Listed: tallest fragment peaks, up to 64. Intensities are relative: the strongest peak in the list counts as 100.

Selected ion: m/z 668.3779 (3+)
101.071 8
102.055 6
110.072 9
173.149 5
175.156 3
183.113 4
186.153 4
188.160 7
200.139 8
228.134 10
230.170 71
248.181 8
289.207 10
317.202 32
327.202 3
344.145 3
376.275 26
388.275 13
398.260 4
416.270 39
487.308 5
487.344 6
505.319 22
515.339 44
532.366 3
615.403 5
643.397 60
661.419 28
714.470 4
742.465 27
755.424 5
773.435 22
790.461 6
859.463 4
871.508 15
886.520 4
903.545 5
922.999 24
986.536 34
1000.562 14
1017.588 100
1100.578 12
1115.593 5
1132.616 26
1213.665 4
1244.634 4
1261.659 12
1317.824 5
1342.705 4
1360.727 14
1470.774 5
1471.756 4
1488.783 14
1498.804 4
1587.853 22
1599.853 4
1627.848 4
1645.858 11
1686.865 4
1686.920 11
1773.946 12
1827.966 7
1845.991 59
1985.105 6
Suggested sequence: (+229.16)-SVVQVEDNIEREK(+229.16) (secure)
Modifications: a TMT 6/10/11-plex tag on the N-terminus and a TMT 6/10/11-plex tag on K13
Elemental formula: C80[13C]8H149N21[15N]2O29
Theoretical neutral mass: 2002.1101 Da
Neutral mass: 2002.112 Da
Peaks accounted for: 1017.59 = y6 | 230.17 = whole tag | 643.40 = b4 | 515.34 = b3 | 416.27 = b2 | 986.54 = b7 | 317.20 = b1 | 661.42 = y3 | 742.47 = b5 | 1132.62 = y7 | 376.28 = y1 | 773.44 = y4-NH3 | 505.32 = y2 | 1587.85 = y11 | 871.51 = b6 | 1488.78 = y10 | 1000.56 = y6-NH3 | 1360.73 = y9 | 388.28 = a2 | 1100.58 = b8 | 1261.66 = y8 | 1686.92 = y12 | 289.21 = a1 | 228.13 = internal-VQ | 200.14 = internal-VQ-CO | 101.07 = Q immonium | 487.34 = a3 | 790.46 = y4 | 102.06 = E immonium | 1470.77 = y10-H2O | 1115.59 = y7-NH3 | 903.55 = y5 | 487.31 = y2-H2O | 615.40 = a4 | 1498.80 = b11 | 1599.85 = a12 | 1213.67 = b9 | 1471.76 = y10-NH3 | 886.52 = y5-NH3 | 1627.85 = b12 | 1244.63 = y8-NH3 | 714.47 = a5 | 1342.71 = b10 | 398.26 = b2-H2O | 327.20 = internal-VVQ | 344.15 = internal-VED

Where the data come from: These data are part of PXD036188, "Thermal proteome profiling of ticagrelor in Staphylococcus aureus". Species sampled: Staphylococcus aureus. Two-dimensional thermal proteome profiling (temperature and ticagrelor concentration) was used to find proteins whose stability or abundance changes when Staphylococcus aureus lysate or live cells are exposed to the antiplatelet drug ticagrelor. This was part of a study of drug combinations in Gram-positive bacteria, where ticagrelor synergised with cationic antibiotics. Cells or lysate treated with ticagrelor doses, heated across a temperature range; soluble protein collected, processed by modified SP3, trypsin-digested, TMT-labelled, analysed by shotgun LC-MS/MS on a Q Exactive Orbitrap. Sample conditions: tmt mix: ticagrelor doses and temperatures (2D thermal proteome profiling). Peptides were produced with trypsin as the protease. MS used: Q Exactive.